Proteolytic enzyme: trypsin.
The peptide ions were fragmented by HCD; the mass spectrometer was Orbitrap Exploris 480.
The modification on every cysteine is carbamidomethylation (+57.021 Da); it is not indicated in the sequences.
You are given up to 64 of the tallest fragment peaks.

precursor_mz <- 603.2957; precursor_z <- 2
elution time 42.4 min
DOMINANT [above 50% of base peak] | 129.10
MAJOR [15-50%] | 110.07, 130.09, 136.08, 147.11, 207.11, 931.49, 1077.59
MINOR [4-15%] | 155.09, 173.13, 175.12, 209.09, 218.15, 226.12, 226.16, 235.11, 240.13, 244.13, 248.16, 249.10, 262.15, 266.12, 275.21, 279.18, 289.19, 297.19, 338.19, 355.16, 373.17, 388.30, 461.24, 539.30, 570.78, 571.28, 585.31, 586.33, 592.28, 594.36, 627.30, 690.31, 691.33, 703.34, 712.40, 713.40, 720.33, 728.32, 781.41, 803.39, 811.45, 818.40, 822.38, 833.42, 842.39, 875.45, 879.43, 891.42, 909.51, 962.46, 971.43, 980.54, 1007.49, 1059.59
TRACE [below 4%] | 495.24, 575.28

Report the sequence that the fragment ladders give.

Given a precursor m/z of 603.2957 and a charge of 2+, the neutral mass equals 1204.577 Da.

y ions read from the C-terminal end; the starting point is water plus a proton (19.018):
y1 147.11: +128.09 = K
y2 218.15: +71.04 = A
y4 461.24: +243.09 = perhaps D + Q, or E + N, or G + W (order unknown)
y5 592.28: +131.04 = M
y6 720.33: +128.05 = Q
y7 833.42: +113.09 = L/I
y8 962.46: +129.04 = E
From: last y ion; to: whole peptide (MH+); difference: 243.12 = perhaps D + K, or R + S (order unknown)

b series from the N-terminal end, starting value H+ (1.007):
b2 244.13: +243.12 = perhaps D + K, or R + S (order unknown)
b3 373.17: +129.04 = E

From these steps alone: <243.12>ELQM<243.09>AK. L is written for L/I.

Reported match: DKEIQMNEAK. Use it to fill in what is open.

Gap 243.12 -> DK (243.122)
Gap 243.09 -> NE (243.086)
The peptide's calculated mass is 1204.576 Da.

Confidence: 99%
Fragment assignments: 129.10: y1-H2O; 130.09: y1-NH3; 147.11: y1; 218.15: y2; 226.12: b2-H2O; 244.13: b2; 355.16: b3-H2O; 373.17: b3; 461.24: y4; 592.28: y5; 720.33: y6; 728.32: b6-NH3; 833.42: y7; 962.46: y8